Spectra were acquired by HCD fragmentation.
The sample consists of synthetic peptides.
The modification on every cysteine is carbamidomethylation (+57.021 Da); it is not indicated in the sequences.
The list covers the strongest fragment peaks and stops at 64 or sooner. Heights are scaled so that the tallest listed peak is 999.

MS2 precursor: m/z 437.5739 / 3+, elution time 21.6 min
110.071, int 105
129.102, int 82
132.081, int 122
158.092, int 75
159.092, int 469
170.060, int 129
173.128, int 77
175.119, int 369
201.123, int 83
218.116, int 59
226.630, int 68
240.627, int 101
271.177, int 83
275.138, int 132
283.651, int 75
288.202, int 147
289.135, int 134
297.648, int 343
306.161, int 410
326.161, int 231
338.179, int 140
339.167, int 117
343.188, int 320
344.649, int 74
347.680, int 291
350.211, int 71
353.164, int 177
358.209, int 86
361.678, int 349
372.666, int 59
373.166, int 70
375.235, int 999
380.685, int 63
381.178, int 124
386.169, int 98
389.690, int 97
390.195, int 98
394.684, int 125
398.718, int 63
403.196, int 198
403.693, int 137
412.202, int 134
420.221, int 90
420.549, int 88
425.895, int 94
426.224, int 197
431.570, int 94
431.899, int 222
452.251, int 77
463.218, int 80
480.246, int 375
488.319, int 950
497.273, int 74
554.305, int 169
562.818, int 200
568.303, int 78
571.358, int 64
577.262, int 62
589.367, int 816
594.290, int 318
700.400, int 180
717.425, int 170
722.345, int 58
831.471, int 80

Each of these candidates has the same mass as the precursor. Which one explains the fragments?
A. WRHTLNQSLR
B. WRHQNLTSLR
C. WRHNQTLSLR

(C)

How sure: confident
Ions assigned: H immonium (110.071), y1-NH3 (158.092), W immonium (159.092), internal LS-CO (173.128), y1 (175.119), internal LS (201.123), b3^2 (240.627), y2-NH3 (271.177), y2 (288.202), b4-NH3^2 (289.135), b4^2 (297.648), b2-NH3 (326.161), b2 (343.188), y6-H2O^2 (350.211), b5-NH3^2 (353.164), y3-NH3 (358.209), b5^2 (361.678), y3 (375.235), b6-H2O^2 (403.196), b6^2 (412.202), precursor-H2O^3 (431.570), precursor-NH3^3 (431.899), a3 (452.251), b3-NH3 (463.218), b3 (480.246), y4 (488.319), y9-NH3^2 (554.305), y9^2 (562.818), y5-H2O (571.358), b4-NH3 (577.262), y5 (589.367), b4 (594.290), y6-NH3 (700.400), y6 (717.425), b5 (722.345), y7 (831.471)